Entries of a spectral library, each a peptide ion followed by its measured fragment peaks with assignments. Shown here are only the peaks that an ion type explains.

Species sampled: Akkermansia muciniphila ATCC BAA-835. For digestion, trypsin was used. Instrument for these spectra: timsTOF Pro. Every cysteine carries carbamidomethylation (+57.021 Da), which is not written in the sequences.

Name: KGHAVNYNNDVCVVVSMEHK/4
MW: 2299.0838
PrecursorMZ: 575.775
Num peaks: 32
284.171 69 y2
295.487 72 b8^3+
316.147 57 y5^2+
323.181 91 b3
413.212 84 y3
415.215 57 y7^2+
489.176 60 internal NDVC
493.290 93 b5
499.743 143 b9^2+
544.254 411 y4
557.255 688 b10^2+
571.517 73 prec-NH3^4+
594.292 57 y10^2+
598.275 57 b11-NH3^2+
598.775 77 b11-NH3^2+ iso1
606.793 318 b11^2+
607.325 234 b6
613.281 100 y5-H2O
631.281 732 y5
712.344 221 y6-H2O
727.827 90 b13-NH3^2+
730.354 999 y6
770.389 207 b7
829.413 466 y7
884.435 166 b8
928.489 179 y8
980.462 188 b9-H2O
1088.523 133 y9
1372.600 482 b12
1416.663 75 y12
1471.668 270 b13
1530.695 92 y13
Assignment confidence: 99%

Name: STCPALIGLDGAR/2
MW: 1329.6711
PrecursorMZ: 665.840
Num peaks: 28
282.180 45 internal PAL
303.178 66 y3
329.127 61 internal CPA
331.105 310 b3-H2O
349.116 106 b3
395.263 28 internal PALI
399.222 16 y8-NH3^2+
418.201 80 y4
442.209 63 internal CPAL
446.171 17 b4
483.282 18 y10-NH3^2+
517.206 74 b5
531.282 80 y5
588.307 628 y6
602.297 62 a6
612.278 54 b6-H2O
630.289 179 b6
701.391 420 y7
725.366 39 b7-H2O
743.372 60 b7
800.400 19 b8
814.472 168 y8
867.520 30 y9-H2O
885.520 39 y9
982.566 999 y10
1124.577 69 y11-H2O
1142.600 25 y11
1330.668 250 prec
Assignment confidence: 99%

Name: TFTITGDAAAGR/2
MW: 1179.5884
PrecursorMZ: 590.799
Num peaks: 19
221.131 90 a2
249.126 77 b2
332.161 107 b3-H2O
350.169 154 b3
374.215 25 y4
435.258 32 a4
445.247 194 y5
463.252 20 b4
466.739 49 y10^2+
546.290 30 b5-H2O
560.278 68 y6
564.305 43 b5
617.297 515 y7
700.328 24 y8-H2O
718.345 999 y8
789.366 24 b8-H2O
831.428 361 y9
914.464 132 y10-H2O
932.476 337 y10
Assignment confidence: 99%

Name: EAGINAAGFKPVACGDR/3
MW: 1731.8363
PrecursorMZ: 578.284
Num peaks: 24
258.107 33 b3
285.153 28 internal GIN
347.166 27 y3
387.678 33 y7^2+
451.727 31 y8^2+
467.220 85 b5-H2O
492.584 43 y14^3+
507.195 51 y4
525.262 24 y9^2+
538.259 137 b6-H2O
545.261 18 y10-NH3^2+
553.774 262 y10^2+
556.268 40 b6
729.852 31 y14-NH3^2+
774.353 436 y7
813.387 23 b9-H2O
902.449 50 y8
1106.535 17 y10
1177.573 492 y11
1248.608 398 y12
1345.628 109 y13-NH3
1362.653 999 y13
1532.755 454 y15
1603.791 89 y16
Assignment confidence: 99%

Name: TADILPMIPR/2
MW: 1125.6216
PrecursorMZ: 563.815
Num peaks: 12
288.117 170 b3
373.207 105 a4
401.201 172 b4
486.287 53 a5
496.278 38 b5-H2O
514.286 95 b5
516.289 30 y4
613.346 999 y5
726.429 400 y6
839.515 81 y7
954.539 171 y8
1025.575 17 y9
Assignment confidence: 99%